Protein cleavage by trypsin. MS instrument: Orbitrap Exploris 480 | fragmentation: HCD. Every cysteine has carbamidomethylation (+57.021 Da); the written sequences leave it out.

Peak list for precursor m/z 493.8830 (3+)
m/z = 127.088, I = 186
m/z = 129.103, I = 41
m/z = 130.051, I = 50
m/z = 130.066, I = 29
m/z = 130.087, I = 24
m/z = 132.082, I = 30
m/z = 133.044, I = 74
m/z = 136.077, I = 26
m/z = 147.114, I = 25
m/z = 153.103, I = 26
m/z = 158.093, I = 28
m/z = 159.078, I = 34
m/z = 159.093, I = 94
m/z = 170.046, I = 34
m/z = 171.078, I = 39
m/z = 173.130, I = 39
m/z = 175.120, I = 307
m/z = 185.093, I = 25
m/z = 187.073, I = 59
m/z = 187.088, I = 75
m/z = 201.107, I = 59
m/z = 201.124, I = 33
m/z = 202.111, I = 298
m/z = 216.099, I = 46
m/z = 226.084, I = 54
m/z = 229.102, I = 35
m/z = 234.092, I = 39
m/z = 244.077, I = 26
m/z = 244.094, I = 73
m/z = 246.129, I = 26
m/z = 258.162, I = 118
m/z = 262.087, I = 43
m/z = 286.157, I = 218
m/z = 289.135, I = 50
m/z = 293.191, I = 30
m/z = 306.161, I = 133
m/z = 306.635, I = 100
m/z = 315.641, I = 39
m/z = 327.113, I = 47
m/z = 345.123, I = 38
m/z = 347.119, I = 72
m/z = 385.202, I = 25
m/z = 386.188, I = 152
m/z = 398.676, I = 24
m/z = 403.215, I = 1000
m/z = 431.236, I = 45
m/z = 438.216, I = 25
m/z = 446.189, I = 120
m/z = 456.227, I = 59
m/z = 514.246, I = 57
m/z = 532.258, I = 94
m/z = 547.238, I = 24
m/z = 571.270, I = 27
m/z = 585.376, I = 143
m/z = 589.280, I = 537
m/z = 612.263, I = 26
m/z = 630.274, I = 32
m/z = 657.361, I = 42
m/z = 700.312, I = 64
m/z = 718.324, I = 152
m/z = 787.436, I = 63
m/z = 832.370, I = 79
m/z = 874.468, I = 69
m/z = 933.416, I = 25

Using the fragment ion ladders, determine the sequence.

The 3+ precursor at m/z 493.8830 corresponds to a neutral mass of 1478.627 Da.

Here is the y series, read from the C-terminus and starting from water plus a proton (19.018):
y1 175.120: +156.102 = R
y2 306.161: +131.041 = M
y3 403.215: +97.054 = P
y4 532.258: +129.043 = E
y5 589.280: +57.022 = G
y6 718.324: +129.044 = E
y7 832.370: +114.046 = N
y8 933.416: +101.046 = T
MH+ - last y ion: 546.22 = a gap, left open

b series, N-terminal end first, starting from the mass of a proton (1.007):
b2 286.157: +285.150 = a mass that would fit E + R, or V + W
b3 446.189: +160.032 = C(+57.02)
b4 547.238: +101.049 = T

Together the steps give [285.150]CTTNEGEPMR, with each open stretch written as its mass.

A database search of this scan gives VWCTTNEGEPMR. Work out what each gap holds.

The gap of 285.150 is VW, calculated 285.148.
The peptide's calculated mass is 1478.628 Da.

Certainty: 0.99
Identified fragments: 133.044 immonium C(cam); 158.093 y1-NH3; 159.078 int. EG-CO; 159.093 immonium W; 175.120 y1; 187.073 int. EG; 201.107 int. PM-CO; 202.111 y3++; 216.099 int. TN; 226.084 int. NE-H2O; 229.102 int. PM; 234.092 int. CT-CO; 244.077 int. CT-H2O; 244.094 int. NE; 258.162 a2; 262.087 int. CT; 286.157 b2; 289.135 y2-NH3; 306.161 y2; 347.119 int. WC; 385.202 y3-H2O; 386.188 y3-NH3; 403.215 y3; 446.189 b3; 514.246 y4-H2O; 532.258 y4; 547.238 b4; 571.270 y5-H2O; 589.280 y5; 630.274 b5-H2O; 700.312 y6-H2O; 718.324 y6; 832.370 y7; 933.416 y8